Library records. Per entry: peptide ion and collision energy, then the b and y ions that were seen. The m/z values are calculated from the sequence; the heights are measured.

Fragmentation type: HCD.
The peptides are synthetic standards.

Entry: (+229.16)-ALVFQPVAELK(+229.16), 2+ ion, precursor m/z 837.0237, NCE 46
301.207 [100%] <b1>
376.276 [23%] <y1>
414.291 [98%] <b2>
489.360 [15%] <y2>
513.360 [53%] <b3>
618.402 [6%] <y3>
660.428 [15%] <b4>
689.440 [8%] <y4>
788.487 [10%] <b5>
885.561 [7%] <y6>

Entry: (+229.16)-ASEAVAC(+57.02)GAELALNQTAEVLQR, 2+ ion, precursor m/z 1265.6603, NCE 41
175.119 [27%] <y1>
301.207 [34%] <b1>
303.178 [8%] <y2>
388.239 [27%] <b2>
416.262 [9%] <y3>
515.330 [21%] <y4>
517.282 [92%] <b3>
588.319 [100%] <b4>
644.373 [4%] <y5>
687.387 [51%] <b5>
715.410 [5%] <y6>
758.425 [26%] <b6>
816.457 [5%] <y7>
918.455 [8%] <b7>
944.516 [4%] <y8>
975.477 [7%] <b8>
1046.514 [7%] <b9>
1058.559 [5%] <y9>
1171.643 [4%] <y10>
1175.556 [11%] <b10>
1242.680 [6%] <y11>
1288.641 [4%] <b11>
1355.764 [5%] <y12>
1359.678 [3%] <b12>
1612.865 [2%] <y15>
1772.896 [1%] <y16>
1843.933 [1%] <y17>

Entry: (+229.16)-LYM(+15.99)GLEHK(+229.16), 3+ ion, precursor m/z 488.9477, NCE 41
257.171 [52%] <y2(2+)>
321.692 [3%] <y3(2+)>
343.254 [36%] <b1>
376.276 [100%] <y1>
406.745 [3%] <y5(2+)>
506.318 [59%] <b2>
513.335 [49%] <y2>
642.377 [17%] <y3>
653.353 [11%] <b3>
710.374 [22%] <b4>
812.483 [3%] <y5>
823.459 [4%] <b5>

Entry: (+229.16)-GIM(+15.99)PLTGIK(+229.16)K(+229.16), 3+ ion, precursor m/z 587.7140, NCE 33
287.192 [17%] <b1>
367.270 [13%] <y2(2+)>
376.276 [31%] <y1>
400.276 [41%] <b2>
423.812 [10%] <y3(2+)>
452.323 [47%] <y4(2+)>
502.847 [27%] <y5(2+)>
547.311 [37%] <b3>
559.389 [7%] <y6(2+)>
607.915 [100%] <y7(2+)>
681.433 [19%] <y8(2+)>
693.433 [14%] <b9(2+)>
733.534 [11%] <y2>
737.975 [5%] <y9(2+)>
757.448 [4%] <b5>
858.496 [4%] <b6>
903.639 [10%] <y4>
1004.687 [6%] <y5>
1214.824 [5%] <y7>

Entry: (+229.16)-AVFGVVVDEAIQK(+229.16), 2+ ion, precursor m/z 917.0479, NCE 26
301.207 [57%] <b1>
376.276 [55%] <y1>
400.276 [100%] <b2>
504.334 [67%] <y2>
547.344 [64%] <b3>
604.366 [27%] <b4>
617.418 [28%] <y3>
688.456 [34%] <y4>
703.434 [86%] <b5>
802.502 [64%] <b6>
817.498 [79%] <y5>
901.571 [50%] <b7>
932.525 [56%] <y6>
1016.598 [65%] <b8>
1031.593 [67%] <y7>
1130.662 [68%] <y8>
1145.640 [19%] <b9>
1216.677 [23%] <b10>
1229.730 [12%] <y9>
1286.752 [47%] <y10>
1329.762 [31%] <b11>
1433.820 [52%] <y11>
1457.820 [17%] <b12>
1532.889 [21%] <y12>

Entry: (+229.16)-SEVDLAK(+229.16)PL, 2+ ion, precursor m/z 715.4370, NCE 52
229.155 [8%] <y2>
317.202 [25%] <b1>
446.245 [48%] <b2>
545.313 [9%] <b3>
586.413 [2%] <y3>
657.450 [3%] <y4>
660.340 [100%] <b4>
773.424 [14%] <b5>
844.461 [4%] <b6>